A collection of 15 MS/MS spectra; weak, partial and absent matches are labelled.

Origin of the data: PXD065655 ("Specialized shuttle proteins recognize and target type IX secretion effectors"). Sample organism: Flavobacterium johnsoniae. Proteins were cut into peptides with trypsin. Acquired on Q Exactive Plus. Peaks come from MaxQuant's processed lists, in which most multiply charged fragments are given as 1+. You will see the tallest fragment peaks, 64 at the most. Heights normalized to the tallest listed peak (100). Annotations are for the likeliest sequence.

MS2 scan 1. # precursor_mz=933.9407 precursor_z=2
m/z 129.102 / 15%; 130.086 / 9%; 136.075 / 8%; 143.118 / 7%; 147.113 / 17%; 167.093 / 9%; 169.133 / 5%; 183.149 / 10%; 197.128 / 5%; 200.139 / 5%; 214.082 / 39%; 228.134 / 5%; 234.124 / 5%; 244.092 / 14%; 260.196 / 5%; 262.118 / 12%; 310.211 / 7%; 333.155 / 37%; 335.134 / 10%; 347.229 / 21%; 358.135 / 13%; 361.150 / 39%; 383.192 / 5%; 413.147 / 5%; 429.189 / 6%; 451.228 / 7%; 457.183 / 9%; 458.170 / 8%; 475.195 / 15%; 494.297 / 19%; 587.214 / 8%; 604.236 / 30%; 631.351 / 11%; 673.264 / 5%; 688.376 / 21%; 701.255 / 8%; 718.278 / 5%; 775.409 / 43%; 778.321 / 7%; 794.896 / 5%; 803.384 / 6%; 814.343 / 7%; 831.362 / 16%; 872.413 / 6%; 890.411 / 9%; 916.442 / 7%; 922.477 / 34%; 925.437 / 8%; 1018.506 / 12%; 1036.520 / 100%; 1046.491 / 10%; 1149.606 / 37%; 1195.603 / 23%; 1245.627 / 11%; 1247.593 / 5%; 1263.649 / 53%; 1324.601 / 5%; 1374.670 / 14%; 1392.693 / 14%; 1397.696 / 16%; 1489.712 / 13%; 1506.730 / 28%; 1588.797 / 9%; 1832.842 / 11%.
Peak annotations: y1 +K = 147.113, y2 +L = 260.196, y3 +S = 347.229, y4 +F = 494.297, y5 +H = 631.351, y6 +G = 688.376, y7 +S = 775.409, y8 +F = 922.477, y9 +N = 1036.520, y10 +I = 1149.606, y11 +N = 1263.649, y12 +E = 1392.693, y13 +N = 1506.730, b2 +[Formyl]-AN = 214.082, b3 +F = 361.150, b4 +N = 475.195, b5 +E = 604.236, b6 +N = 718.278, b7 +I = 831.362, y1-H2O = 129.102, y1-NH3 = 130.086, y9-H2O = 1018.506, y11-H2O = 1245.627, y12-H2O = 1374.670, y13-NH3 = 1489.712, b4-H2O = 457.183, b4-NH3 = 458.170, b5-NH3 = 587.214, b6-NH3 = 701.255, b7-NH3 = 814.343, a3 = 333.155, precursor-NH3(2+) = 925.437, internal NI-CO = 200.139, internal NI = 228.134, internal NF-CO = 234.124, internal NE = 244.092, internal NF = 262.118, internal NEN = 358.135, internal FSGH = 429.189
Rank 1: [Formyl]-ANFNENINFSGHFSLK 0.75

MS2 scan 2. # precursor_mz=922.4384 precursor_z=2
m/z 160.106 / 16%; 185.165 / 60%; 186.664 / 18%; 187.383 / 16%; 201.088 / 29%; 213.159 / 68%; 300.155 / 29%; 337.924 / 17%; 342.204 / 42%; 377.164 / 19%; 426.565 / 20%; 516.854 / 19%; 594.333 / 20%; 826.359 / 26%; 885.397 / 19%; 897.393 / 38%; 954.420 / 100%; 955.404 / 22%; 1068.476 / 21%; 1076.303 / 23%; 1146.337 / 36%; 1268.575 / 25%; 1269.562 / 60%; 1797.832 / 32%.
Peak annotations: y7 = 826.359, y8 +A = 897.393, y9 +G = 954.420, y12 +NSI = 1268.575, b2 +IV = 213.159, b3 +E = 342.204, a2 = 185.165, internal EA = 201.088, internal VEA = 300.155
Rank 1: IVEAYNSIGAS[Formyl]YANTDK 0.30; alternatively IVEAYNSIGASYANT[Formyl]DK 0.10

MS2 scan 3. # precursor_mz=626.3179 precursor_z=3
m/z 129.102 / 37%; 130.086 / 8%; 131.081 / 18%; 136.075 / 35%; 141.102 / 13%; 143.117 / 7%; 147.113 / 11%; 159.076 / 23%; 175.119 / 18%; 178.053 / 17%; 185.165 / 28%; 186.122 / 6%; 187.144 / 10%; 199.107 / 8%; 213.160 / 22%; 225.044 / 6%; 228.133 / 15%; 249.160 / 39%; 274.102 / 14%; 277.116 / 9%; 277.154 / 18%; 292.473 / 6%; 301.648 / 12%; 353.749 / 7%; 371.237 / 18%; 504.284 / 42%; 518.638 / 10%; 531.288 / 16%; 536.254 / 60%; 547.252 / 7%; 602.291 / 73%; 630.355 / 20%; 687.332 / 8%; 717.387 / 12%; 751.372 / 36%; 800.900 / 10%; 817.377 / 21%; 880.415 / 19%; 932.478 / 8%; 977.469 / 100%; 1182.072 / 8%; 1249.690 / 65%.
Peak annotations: y1 +R = 175.119, y5 = 602.291, y5(2+) = 301.648, y7 +SQ = 817.377, y11(2+) = 687.332, y12(2+) +Q = 751.372, y13(2+) +V = 800.900, b2 +YL = 277.154, b4 +VQ = 504.284, a2 = 249.160, immonium Y = 136.075
Rank 1: YLVQKEE[Carbamidomethyl]ISQPSENR 0.20; alternatively YLVQKE[Carbamidomethyl]EISQPSENR 0.15

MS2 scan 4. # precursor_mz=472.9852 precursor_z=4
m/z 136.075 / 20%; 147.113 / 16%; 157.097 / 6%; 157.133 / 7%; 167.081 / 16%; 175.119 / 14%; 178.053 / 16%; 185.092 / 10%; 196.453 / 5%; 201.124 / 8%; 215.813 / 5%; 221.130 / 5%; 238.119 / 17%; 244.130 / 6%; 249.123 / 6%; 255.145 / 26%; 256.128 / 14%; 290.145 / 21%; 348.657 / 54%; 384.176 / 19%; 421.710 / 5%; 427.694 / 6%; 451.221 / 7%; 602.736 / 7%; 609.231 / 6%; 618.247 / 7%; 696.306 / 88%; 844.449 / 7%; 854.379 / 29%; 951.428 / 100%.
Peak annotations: y1 +R = 175.119, y2 +S[Formyl] = 290.145, y6 = 696.306, y6(2+) = 348.657, y7(2+) +A = 384.176, y8 +S = 854.379, y8(2+) = 427.694, y9 +P = 951.428, a2 = 201.124, internal PS-CO = 157.097, internal PS-H2O = 167.081, internal PS = 185.092, internal TF-CO = 221.130, internal APS-H2O = 238.119, internal DK = 244.130, internal TF = 249.123, internal APS = 256.128, immonium Y = 136.075
Rank 1: IDKYVTFAPSAPGHDS[Formyl]R 0.40

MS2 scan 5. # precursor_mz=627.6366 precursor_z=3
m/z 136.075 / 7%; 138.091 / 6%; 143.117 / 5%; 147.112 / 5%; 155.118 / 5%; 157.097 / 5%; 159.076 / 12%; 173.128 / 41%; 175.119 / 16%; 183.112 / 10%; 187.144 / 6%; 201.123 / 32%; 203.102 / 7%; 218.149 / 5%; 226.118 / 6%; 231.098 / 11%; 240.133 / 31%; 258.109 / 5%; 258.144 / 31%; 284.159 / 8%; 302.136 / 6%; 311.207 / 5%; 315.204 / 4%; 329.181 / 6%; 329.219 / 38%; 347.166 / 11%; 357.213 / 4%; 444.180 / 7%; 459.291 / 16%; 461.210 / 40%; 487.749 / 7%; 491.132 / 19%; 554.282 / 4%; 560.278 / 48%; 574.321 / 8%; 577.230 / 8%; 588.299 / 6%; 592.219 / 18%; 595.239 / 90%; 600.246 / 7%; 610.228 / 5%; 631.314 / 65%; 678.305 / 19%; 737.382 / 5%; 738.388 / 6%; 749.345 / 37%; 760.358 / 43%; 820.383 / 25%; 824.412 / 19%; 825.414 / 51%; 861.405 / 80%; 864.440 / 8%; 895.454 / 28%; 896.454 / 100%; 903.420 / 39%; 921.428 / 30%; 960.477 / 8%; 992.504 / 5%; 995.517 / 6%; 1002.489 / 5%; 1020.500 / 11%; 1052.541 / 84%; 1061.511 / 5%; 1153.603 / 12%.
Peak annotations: y1 +R = 175.119, y3 +GD = 347.166, y4 +N = 461.210, y5 +V = 560.278, y6 +A = 631.314, y7 +E = 760.358, y8 +T = 861.405, y9 +V = 960.477, y10 +T = 1061.511, b5 = 678.305, b6 +A = 749.345, b7 +A = 820.383, b8 +T = 921.428, b9 +V = 1020.500, y4-NH3 = 444.180, b8-H2O = 903.420, b9-H2O = 1002.489, a9 = 992.504, internal TEA = 302.136, immonium Y = 136.075
Rank 1: KYEAE[Carbamidomethyl]AATVTEAVNGDR 0.30; alternatively KYE[Carbamidomethyl]AEAATVTEAVNGDR 0.25; alternatively K[Carbamidomethyl]YEAEAATVTEAVNGDR 0.10; alternatively [Carbamidomethyl]-KYEAEAATVTEAVNGDR 0.10

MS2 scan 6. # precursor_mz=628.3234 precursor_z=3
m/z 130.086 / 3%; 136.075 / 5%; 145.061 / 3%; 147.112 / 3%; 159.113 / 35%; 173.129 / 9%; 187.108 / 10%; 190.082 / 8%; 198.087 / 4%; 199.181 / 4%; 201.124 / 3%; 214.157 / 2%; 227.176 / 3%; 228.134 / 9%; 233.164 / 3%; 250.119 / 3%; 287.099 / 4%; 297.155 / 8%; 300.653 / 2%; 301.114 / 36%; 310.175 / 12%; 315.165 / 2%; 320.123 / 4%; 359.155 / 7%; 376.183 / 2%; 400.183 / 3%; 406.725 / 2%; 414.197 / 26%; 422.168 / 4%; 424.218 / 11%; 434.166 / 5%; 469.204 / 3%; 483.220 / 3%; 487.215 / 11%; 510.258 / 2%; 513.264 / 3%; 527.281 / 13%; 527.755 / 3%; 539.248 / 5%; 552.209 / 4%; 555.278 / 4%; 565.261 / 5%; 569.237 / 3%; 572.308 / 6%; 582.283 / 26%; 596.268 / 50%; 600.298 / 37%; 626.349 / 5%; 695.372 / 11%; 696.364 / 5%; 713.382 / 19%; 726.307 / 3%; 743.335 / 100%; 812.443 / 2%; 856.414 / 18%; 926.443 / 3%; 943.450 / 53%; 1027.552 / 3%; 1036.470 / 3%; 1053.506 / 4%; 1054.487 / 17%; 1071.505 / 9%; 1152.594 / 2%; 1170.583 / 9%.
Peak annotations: y1 +K = 147.112, y2 +Y = 310.175, y3 +N = 424.218, y4 +D = 539.248, y5 +G = 596.268, y6 +F = 743.335, y7 +L = 856.414, y8 +S = 943.450, y9 +Q = 1071.505, y10 +V = 1170.583, b2 +SV = 187.108, b3 +D[Carbamidomethyl] = 359.155, b4 +Q = 487.215, b5 +L = 600.298, b6 +I = 713.382, b7 +V = 812.443, b9 +QS = 1027.552, y1-NH3 = 130.086, y6-NH3 = 726.307, y9-H2O = 1053.506, y9-NH3 = 1054.487, y9-NH3(2+) = 527.755, b4-H2O = 469.204, b5-H2O = 582.283, b6-H2O = 695.372, b6-NH3 = 696.364, a2 = 159.113, internal SL-CO = 173.129, internal LI-CO = 199.181, internal SL = 201.124, internal LI = 227.176, internal VQ = 228.134, internal GDN = 287.099, internal VQS-H2O = 297.155, internal D[Carbamidomethyl]Q = 301.114, internal VQS = 315.165, internal FGD = 320.123, internal VD[Carbamidomethyl]Q = 400.183, internal D[Carbamidomethyl]QL = 414.197, internal FGDN = 434.166, internal VD[Carbamidomethyl]QL = 513.264, internal D[Carbamidomethyl]QLI = 527.281, immonium Y = 136.075
Rank 1: SVD[Carbamidomethyl]QLIVQSLFGDNYK 0.70

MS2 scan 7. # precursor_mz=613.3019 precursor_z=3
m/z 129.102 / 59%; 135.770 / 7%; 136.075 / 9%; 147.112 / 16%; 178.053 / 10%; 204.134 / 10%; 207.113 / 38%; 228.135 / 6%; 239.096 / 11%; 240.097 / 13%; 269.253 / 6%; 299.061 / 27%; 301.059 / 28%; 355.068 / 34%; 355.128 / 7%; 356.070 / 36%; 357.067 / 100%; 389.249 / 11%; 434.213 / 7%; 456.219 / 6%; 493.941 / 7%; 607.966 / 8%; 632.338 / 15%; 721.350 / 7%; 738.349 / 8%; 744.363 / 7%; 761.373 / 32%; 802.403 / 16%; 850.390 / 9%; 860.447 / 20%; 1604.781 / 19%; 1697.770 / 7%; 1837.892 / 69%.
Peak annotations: y1 +K = 147.112, y3 +GK[Carbamidomethyl] = 389.249, y5 +NE = 632.338, y6 +E = 761.373, y7 +V = 860.447, y12(2+) = 738.349, y13(2+) +K = 802.403, b6 = 721.350, b7 +E = 850.390, y1-H2O = 129.102, a2 = 207.113, precursor = 1837.892
Rank 1: SFKETQEQVENEGK[Carbamidomethyl]K 0.60; alternatively SFKETQEQVENE[Carbamidomethyl]GKK 0.10

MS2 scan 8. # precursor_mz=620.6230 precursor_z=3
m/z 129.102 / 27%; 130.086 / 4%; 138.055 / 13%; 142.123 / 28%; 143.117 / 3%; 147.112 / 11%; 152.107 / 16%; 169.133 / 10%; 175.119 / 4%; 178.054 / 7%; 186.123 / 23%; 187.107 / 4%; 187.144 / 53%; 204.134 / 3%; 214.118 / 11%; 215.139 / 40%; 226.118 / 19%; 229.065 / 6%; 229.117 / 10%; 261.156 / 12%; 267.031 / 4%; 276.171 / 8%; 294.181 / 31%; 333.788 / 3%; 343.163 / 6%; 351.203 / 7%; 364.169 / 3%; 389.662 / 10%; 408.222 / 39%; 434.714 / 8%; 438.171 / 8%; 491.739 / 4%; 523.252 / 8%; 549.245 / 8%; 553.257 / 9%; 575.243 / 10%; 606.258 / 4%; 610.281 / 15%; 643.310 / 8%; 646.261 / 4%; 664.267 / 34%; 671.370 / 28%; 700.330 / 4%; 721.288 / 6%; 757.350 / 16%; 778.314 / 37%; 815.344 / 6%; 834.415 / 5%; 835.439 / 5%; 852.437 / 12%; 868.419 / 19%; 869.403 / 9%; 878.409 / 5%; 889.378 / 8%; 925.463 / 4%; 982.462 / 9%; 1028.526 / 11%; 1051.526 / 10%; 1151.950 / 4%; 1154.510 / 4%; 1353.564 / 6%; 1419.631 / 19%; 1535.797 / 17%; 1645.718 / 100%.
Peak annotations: y2 +KN = 261.156, y3 +F = 408.222, y4 +D = 523.252, y5 +S = 610.281, y6 +F = 757.350, y8 +PQ = 982.462, y8(2+) = 491.739, y9(2+) +D = 549.245, y10 +G = 1154.510, y12 +HQ = 1419.631, y14 +PE = 1645.718, b2 +LT = 215.139, b8 = 878.409, b3-H2O = 294.181, a2 = 187.144, internal PQ = 226.118, internal FK = 276.171, internal HQGD = 438.171, internal PQFSD = 575.243, internal PEHQGD = 664.267
Rank 1: LTPEHQGDPQFSDFKN 0.99

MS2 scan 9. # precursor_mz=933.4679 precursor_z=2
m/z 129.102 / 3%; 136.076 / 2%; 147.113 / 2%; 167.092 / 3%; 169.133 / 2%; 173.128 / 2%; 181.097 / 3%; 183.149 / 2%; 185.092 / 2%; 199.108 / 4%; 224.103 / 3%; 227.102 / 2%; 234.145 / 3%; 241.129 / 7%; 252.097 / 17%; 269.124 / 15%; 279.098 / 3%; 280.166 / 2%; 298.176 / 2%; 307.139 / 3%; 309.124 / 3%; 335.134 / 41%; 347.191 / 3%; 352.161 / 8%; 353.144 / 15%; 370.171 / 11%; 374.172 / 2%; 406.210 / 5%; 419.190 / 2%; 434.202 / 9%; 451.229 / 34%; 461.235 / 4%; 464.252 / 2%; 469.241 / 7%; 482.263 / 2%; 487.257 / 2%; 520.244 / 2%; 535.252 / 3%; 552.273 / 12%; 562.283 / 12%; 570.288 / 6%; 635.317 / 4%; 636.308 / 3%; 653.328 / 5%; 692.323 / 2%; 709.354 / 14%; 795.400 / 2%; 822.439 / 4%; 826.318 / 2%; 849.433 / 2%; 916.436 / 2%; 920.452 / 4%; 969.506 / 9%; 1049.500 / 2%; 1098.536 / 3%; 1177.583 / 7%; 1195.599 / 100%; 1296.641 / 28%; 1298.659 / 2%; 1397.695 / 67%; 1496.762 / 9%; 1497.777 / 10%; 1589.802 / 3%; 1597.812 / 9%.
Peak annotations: y1 +K = 147.113, y3 +AE = 347.191, y4 +N = 461.235, y5 +T = 562.283, y6 +F = 709.354, y7 +L = 822.439, y8 +F = 969.506, y10 +PE = 1195.599, y11 +T = 1296.641, y12 +T = 1397.695, y13 +V = 1496.762, y14 +T = 1597.812, b2 +[Carbamidomethyl]-NP = 269.124, b3 +T = 370.171, b4 +V = 469.241, b5 +T = 570.288, y1-H2O = 129.102, y6-NH3 = 692.323, y10-H2O = 1177.583, b2-NH3 = 252.097, b3-H2O = 352.161, b3-NH3 = 353.144, b4-H2O = 451.229, b5-H2O = 552.273, b6-H2O = 653.328, a2 = 241.129, internal PT-H2O = 181.097, internal PT = 199.108, internal PE = 227.102, internal PTV-H2O = 280.166, internal PTV = 298.176, internal PEF = 374.172, internal FTNA = 434.202, internal PEFL = 487.257, y13+i = 1497.777
Rank 1: [Carbamidomethyl]-NPTVTTPEFLFTNAEK 0.55

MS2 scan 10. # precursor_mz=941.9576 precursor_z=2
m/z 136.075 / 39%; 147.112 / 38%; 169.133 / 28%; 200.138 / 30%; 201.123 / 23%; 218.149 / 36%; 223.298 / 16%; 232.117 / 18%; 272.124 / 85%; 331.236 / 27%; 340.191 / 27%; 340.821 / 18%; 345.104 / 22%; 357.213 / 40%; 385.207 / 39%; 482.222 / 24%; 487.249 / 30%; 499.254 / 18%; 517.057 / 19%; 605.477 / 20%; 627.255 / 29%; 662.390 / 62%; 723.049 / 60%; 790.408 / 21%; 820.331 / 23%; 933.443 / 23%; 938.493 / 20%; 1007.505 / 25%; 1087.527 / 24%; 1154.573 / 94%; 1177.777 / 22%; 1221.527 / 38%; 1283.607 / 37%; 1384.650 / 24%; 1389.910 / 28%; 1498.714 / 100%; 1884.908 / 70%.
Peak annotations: y1 +K = 147.112, y2 +A = 218.149, y3 +L = 331.236, y6 +PYA = 662.390, y9 +DET = 1007.505, y10 +F = 1154.573, y11 +E = 1283.607, y12 +T = 1384.650, y13 +N = 1498.714, b2 +[Formyl]-KD = 272.124, b3 +I = 385.207, b4 +N = 499.254, b10 = 1221.527, y2-H2O = 200.138, y2-NH3 = 201.123, b4-NH3 = 482.222, a3 = 357.213, precursor-NH3(2+) = 933.443, immonium Y = 136.075
Rank 1: [Formyl]-KDINTEFDETPYALAK 0.90

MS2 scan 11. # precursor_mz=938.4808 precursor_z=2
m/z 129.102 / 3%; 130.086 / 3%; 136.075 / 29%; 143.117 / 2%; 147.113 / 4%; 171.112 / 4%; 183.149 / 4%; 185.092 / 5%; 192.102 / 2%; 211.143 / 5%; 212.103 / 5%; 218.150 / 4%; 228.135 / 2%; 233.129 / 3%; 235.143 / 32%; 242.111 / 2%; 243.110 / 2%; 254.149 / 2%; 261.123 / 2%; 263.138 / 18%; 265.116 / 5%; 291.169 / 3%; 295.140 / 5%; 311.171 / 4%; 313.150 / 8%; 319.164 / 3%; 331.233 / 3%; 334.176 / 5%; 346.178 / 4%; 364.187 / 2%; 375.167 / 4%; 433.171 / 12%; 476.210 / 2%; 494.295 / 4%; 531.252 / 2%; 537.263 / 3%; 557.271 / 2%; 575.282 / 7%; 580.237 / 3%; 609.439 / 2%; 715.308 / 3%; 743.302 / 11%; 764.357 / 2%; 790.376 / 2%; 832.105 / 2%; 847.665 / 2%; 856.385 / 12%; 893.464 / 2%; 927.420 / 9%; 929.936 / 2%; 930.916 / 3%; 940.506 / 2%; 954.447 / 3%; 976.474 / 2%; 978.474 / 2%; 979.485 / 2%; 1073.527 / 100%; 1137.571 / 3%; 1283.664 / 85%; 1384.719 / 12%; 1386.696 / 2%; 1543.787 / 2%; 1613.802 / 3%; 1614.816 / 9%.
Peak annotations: y1 +K = 147.113, y2 +A = 218.150, y3 +L = 331.233, y4 +Y = 494.295, y7 +YD[Carbamidomethyl]F = 976.474, y8 +P = 1073.527, y8(2+) = 537.263, y10 +PI = 1283.664, y11 +T = 1384.719, y14 +AGT = 1613.802, b2 +YV = 263.138, b3 +A = 334.176, y1-H2O = 129.102, y1-NH3 = 130.086, b6-H2O = 575.282, a2 = 235.143, internal VA-CO = 143.117, internal VA = 171.112, internal PI-CO = 183.149, internal PI = 211.143, internal VAG = 228.135, internal PY-CO = 233.129, internal PY = 261.123, internal PYD[Carbamidomethyl] = 433.171, internal PYD[Carbamidomethyl]F = 580.237, internal PYD[Carbamidomethyl]FY = 743.302, internal PIPYD[Carbamidomethyl]F = 790.376, internal PYD[Carbamidomethyl]FYL = 856.385, immonium Y = 136.075
Rank 1: YVAGTTPIPYD[Carbamidomethyl]FYLAK 0.70

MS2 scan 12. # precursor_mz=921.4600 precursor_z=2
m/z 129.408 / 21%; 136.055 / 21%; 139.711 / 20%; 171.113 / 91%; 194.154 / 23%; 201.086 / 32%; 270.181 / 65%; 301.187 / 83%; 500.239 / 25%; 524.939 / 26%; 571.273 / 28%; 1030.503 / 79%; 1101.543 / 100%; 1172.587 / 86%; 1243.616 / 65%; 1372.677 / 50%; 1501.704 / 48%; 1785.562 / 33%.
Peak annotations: none
Rank 1: unidentified

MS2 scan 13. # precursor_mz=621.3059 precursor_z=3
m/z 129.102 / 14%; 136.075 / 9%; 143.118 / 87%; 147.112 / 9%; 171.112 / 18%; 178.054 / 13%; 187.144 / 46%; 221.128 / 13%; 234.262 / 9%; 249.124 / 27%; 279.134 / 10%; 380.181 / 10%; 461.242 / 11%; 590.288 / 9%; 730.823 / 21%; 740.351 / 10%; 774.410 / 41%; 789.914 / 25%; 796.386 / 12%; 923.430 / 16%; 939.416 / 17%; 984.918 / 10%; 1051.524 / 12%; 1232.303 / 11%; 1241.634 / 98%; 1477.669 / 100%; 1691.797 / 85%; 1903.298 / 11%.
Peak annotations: y4 = 461.242, y5 +E = 590.288, y7 +E[Carbamidomethyl]Y = 939.416, y12 = 1477.669, y14 +TI = 1691.797, b2 +GI = 171.112, y12-NH3(2+) = 730.823, a2 = 143.118, immonium Y = 136.075
Rank 1: GITINTSHVE[Carbamidomethyl]YETANR 0.35

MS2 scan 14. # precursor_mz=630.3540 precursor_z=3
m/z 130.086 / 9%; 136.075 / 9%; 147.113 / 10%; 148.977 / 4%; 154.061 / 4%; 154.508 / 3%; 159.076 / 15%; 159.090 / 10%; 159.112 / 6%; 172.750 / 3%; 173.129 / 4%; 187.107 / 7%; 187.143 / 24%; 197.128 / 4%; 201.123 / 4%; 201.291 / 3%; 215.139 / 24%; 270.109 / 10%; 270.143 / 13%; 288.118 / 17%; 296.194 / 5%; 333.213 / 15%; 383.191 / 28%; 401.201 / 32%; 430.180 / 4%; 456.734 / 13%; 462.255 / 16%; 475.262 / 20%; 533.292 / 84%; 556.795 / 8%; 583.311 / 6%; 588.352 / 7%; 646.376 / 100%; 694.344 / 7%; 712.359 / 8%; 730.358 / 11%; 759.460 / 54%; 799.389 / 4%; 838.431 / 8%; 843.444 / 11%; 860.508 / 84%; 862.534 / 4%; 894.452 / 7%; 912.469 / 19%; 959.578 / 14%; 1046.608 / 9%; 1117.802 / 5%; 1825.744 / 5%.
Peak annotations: y1 +K = 147.113, y3 +SV = 333.213, y4 +E = 462.255, y5 +A = 533.292, y6 +L = 646.376, y7 +L = 759.460, y8 +T = 860.508, y9 +V = 959.578, y10 +S = 1046.608, b2 +LT = 215.139, b3 +E[Carbamidomethyl] = 401.201, b6 +IES = 730.358, b7 +L = 843.444, y1-NH3 = 130.086, b2-H2O = 197.128, b3-H2O = 383.191, b8-H2O = 912.469, a2 = 187.143, internal SV-CO = 159.112, internal SL-CO = 173.129, internal SV = 187.107, internal SL = 201.123, internal TE[Carbamidomethyl]-H2O = 270.109, internal TE[Carbamidomethyl] = 288.118
Rank 1: LTE[Carbamidomethyl]IESLSVTLLAESVK 0.75

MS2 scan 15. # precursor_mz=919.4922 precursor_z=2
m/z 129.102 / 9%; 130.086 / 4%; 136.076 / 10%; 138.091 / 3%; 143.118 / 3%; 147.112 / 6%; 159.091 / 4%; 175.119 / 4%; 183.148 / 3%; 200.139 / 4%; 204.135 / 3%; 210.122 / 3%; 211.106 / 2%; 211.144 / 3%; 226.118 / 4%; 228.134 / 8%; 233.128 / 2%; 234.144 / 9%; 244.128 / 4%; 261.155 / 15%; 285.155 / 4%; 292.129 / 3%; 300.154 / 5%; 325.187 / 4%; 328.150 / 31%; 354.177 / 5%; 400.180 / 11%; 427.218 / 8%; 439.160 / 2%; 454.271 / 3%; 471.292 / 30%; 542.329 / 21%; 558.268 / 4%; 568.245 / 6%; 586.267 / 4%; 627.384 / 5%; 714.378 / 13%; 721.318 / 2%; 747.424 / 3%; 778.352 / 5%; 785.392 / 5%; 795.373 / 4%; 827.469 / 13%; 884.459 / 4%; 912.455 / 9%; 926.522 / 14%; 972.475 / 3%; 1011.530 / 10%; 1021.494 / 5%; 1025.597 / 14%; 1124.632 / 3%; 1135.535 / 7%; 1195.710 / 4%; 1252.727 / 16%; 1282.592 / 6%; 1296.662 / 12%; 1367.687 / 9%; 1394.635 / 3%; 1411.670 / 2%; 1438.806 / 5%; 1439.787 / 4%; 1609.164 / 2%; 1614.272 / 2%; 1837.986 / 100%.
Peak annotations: y1 +K = 147.112, y2 +N = 261.155, y4 +PI = 471.292, y5 +A = 542.329, y7 +GD = 714.378, y8 +L = 827.469, y9 +V = 926.522, y10 +V = 1025.597, y12 +GI = 1195.710, y13 +G = 1252.727, y14 +W = 1438.806, b2 +[Formyl]-KA = 228.134, b3 +G = 285.155, b4 +D = 400.180, b5 +W = 586.267, b9 = 912.455, b10 +V = 1011.530, b13 +LGD = 1296.662, b14 +A = 1367.687, y1-NH3 = 130.086, y2-NH3 = 244.128, y4-NH3 = 454.271, b2-H2O = 210.122, b2-NH3 = 211.106, b5-H2O = 568.245, b8-H2O = 795.373, a1 = 129.102, a2 = 200.139, a5 = 558.268, a9 = 884.459, precursor = 1837.986, internal PI-CO = 183.148, internal PI = 211.144, internal PIN = 325.187, immonium W = 159.091
Rank 1: [Formyl]-KAGDWGGIVVLGDAPINK 0.85